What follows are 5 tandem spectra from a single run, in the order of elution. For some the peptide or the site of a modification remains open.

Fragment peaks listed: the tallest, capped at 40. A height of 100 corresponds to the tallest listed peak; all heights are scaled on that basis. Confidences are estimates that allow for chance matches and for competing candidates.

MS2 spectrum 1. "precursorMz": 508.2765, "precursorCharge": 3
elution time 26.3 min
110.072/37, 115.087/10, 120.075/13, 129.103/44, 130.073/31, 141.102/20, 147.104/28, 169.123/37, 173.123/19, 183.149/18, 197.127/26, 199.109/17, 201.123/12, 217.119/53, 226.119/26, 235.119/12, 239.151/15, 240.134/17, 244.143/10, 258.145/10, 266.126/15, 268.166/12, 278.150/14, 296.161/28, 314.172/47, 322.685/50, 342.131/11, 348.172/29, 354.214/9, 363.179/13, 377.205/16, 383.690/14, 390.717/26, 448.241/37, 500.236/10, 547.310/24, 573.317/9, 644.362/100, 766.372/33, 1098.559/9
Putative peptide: none found

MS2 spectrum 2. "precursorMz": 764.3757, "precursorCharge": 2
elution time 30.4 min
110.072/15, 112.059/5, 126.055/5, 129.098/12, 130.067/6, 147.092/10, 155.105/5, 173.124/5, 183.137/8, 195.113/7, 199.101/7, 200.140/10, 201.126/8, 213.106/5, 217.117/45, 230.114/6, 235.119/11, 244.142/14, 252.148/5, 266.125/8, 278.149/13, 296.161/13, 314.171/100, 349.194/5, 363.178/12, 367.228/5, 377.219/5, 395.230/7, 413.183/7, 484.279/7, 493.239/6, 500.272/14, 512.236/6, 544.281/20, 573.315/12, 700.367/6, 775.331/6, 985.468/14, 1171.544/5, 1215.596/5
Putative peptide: NLQTGATETVSYDK picked at isotope +1
Reliability: possible, 60%
Peak annotations: 512.24: y(4)+, 1171.54: y(11)+, 200.14: a(2)+

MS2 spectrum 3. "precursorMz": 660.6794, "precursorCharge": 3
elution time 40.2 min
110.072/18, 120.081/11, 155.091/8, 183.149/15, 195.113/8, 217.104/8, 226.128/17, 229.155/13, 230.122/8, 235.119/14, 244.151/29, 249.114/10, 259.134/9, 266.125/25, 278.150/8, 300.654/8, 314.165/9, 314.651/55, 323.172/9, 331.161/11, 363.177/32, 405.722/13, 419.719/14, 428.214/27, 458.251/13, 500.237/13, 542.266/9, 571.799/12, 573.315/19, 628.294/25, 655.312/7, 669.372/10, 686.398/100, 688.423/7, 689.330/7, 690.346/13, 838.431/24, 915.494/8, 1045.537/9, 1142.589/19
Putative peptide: SLAEQGVTKEVIPPYYSV
Reliability: unlikely, 30%
Peak annotations: 628.29: y(5)+, 838.43: y(7)+, 1142.59: b(11)+, 571.80: b(11)++

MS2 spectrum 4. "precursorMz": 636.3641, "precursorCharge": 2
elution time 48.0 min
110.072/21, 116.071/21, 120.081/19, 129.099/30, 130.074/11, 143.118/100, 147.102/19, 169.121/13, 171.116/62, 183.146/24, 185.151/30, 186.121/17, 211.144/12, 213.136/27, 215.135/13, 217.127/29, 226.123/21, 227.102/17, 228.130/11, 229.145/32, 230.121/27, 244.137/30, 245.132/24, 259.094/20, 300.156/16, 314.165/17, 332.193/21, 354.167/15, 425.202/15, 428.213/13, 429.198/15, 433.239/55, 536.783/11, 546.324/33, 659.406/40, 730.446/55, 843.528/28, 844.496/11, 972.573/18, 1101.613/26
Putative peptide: AVEELALITGQK
Reliability: confident, 99%
Modified residues: none | Theoretical neutral mass: 1270.7133 Da | Precursor mass error: +0.3 ppm | Intensity explained: 40% | Backbone bonds with an ion: 8 of 11
Peak annotations: 332.19: y(3)+, 433.24: y(4)+, 546.32: y(5)+, 659.41: y(6)+, 730.45: y(7)+, 843.53: y(8)+, 972.57: y(9)+, 1101.61: y(10)+, 300.16: b(3)+, 429.20: b(4)+, 143.12: a(2)+

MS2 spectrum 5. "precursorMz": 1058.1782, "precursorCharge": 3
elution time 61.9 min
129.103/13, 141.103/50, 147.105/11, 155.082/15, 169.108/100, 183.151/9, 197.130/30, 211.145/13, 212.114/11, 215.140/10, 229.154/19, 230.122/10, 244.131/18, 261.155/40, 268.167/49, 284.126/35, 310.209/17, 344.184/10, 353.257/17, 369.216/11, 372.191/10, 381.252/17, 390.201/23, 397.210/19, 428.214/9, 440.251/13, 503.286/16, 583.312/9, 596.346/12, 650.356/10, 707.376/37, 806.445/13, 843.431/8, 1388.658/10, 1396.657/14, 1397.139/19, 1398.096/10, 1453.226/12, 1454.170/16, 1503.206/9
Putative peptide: LFEYIYM(ox)NYEFFSVMLSDRGLSQFR picked at isotope +1
Reliability: unlikely, 30%
Peak annotations: 650.36: y(5)+, 707.38: y(6)+, 261.16: b(2)+, 390.20: b(3)+, 372.19: b(3)-H2O+

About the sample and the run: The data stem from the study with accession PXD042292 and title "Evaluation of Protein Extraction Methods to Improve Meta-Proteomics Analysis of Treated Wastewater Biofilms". enzyme=trypsin. Measured on Q Exactive HF.